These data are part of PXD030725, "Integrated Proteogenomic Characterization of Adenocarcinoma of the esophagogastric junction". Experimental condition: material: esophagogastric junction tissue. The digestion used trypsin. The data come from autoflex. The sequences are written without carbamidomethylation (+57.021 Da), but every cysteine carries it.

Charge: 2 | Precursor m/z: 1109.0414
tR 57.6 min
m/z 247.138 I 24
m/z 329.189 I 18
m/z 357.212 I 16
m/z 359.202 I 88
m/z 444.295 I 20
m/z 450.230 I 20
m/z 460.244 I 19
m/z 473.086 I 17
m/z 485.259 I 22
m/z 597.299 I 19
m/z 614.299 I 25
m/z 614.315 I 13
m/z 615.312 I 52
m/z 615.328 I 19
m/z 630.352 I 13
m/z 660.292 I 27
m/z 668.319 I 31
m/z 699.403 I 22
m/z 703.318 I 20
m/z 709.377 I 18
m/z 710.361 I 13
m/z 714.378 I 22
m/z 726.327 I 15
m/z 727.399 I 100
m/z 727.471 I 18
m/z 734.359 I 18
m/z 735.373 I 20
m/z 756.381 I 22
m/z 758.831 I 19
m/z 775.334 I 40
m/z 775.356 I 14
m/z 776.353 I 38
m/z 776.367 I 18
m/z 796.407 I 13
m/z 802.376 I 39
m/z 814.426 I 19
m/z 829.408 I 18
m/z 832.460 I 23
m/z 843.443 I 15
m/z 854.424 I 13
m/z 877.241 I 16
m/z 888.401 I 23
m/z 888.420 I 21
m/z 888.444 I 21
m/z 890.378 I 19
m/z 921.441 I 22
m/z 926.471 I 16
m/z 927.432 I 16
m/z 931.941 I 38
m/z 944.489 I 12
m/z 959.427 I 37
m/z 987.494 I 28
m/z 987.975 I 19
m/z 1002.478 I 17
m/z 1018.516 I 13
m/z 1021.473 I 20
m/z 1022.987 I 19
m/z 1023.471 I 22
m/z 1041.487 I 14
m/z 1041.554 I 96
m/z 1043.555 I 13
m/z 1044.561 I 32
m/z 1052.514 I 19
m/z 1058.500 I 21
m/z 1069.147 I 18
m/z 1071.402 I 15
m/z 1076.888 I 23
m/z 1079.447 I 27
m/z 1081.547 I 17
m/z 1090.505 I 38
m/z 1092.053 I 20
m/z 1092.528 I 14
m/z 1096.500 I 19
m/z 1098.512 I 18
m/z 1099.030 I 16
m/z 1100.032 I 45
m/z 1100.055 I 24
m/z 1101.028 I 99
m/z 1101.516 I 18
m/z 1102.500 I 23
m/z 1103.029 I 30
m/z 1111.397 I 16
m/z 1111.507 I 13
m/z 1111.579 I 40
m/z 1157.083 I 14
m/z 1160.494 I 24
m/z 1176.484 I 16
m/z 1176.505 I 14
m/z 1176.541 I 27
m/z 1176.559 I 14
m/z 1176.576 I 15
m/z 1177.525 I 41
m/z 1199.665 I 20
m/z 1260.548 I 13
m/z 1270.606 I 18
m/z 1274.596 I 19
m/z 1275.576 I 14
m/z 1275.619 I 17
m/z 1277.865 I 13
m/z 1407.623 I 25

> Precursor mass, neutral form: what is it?
By the relation M = (m/z − 1.00728) × 2, M is 2216.068 Da.

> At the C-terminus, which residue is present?
R, arginine.

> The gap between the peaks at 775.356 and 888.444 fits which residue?
The interval measures 113.088 and matches leucine or isoleucine (L/I), residue mass 113.084.

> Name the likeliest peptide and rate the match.
ATALQEISQVCQLCQQSPR
Probability correct: 0.99

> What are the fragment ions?
359.20: y3, 615.33: y5, 775.36: y6, 888.44: y7, 1176.54: y9, 1275.58: y10, 802.38: y13(2+), 987.49: y16(2+), 1022.99: y17(2+), 357.21: b4, 614.32: b6, 727.40: b7, 814.43: b8, 1041.55: b10, 597.30: b6-NH3, 709.38: b7-H2O, 710.36: b7-NH3, 796.41: b8-H2O, 699.40: a7, 1100.03: precursor-H2O(2+)

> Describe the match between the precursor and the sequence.
The theoretical m/z is 1109.0412, which gives an error of +0.2 ppm.

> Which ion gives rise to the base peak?
m/z 727.399 = b7; the first 7 residues (ATALQEI), charge 1+.

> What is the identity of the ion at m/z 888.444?
For m/z 888.444, the assignment is y7: the last 7 residues (LCQQSPR), charge 1+.